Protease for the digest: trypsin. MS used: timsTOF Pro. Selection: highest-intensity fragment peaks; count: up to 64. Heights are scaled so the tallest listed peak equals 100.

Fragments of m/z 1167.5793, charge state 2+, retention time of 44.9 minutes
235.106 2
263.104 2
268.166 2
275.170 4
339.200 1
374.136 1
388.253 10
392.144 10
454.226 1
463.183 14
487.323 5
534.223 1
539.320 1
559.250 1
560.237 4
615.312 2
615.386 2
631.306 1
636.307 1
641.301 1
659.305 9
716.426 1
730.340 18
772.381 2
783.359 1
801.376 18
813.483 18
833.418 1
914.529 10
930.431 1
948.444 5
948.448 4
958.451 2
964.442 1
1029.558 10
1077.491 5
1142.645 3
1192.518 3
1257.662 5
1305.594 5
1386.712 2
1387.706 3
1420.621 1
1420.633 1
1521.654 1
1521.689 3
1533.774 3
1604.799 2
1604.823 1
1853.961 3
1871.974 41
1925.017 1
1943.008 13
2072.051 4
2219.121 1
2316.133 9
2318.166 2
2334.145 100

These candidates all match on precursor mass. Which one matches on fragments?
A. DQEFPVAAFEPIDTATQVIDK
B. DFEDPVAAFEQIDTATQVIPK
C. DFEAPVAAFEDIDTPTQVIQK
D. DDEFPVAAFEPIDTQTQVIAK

Choice C (DFEAPVAAFEDIDTPTQVIQK). Totals of matched b and y ions: 1 for A, 5 for B, 30 for C and 1 for D.

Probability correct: 99%
Marked peaks:
mz,ion
275.170,y2
388.253,y3
487.323,y4
615.386,y5
716.426,y6
813.483,y7
914.529,y8
1029.558,y9
1142.645,y10
1257.662,y11
1386.712,y12
1533.774,y13
1604.823,y14
1871.974,y17
1943.008,y18
2072.051,y19
2219.121,y20
263.104,b2
392.144,b3
463.183,b4
560.237,b5
659.305,b6
730.340,b7
801.376,b8
948.448,b9
1077.491,b10
1192.518,b11
1305.594,b12
1420.621,b13
1521.689,b14
1853.961,y17-H2O
1925.017,y18-H2O
374.136,b3-H2O
641.301,b6-H2O
783.359,b8-H2O
930.431,b9-H2O
235.106,a2
631.306,a6
2334.145,parent
268.166,APV internal
339.200,APVA internal
539.320,PTQVI internal
615.312,PVAAFE internal
1387.706,y12 M+1